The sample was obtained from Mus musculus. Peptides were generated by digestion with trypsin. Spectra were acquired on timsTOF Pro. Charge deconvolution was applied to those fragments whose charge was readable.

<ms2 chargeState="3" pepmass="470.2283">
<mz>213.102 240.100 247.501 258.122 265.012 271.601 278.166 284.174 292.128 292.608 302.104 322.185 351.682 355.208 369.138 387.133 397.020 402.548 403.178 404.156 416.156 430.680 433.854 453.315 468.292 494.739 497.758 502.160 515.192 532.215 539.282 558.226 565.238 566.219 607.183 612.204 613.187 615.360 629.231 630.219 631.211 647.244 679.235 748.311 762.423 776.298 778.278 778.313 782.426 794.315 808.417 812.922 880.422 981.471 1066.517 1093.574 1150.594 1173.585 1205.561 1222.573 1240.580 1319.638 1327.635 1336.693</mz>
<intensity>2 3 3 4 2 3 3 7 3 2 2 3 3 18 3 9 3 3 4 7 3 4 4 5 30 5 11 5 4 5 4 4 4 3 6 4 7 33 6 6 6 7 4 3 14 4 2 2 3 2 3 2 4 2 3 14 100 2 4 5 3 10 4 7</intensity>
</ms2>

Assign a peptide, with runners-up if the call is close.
{"QQM[Oxidation]QDFFLAHK": "99%"}

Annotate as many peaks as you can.
b2-NH3 240.100; y2 284.174; LAH internal 322.185; y3 355.208; b3-NH3 387.133; b3 404.156; y4 468.292; y8-NH3²⁺ 494.739; b4-NH3 515.192; b4 532.215; y5 615.360; b5-H2O 629.231; b5-NH3 630.219; b5 647.244; y6 762.423; b6-H2O 776.298; b6 794.315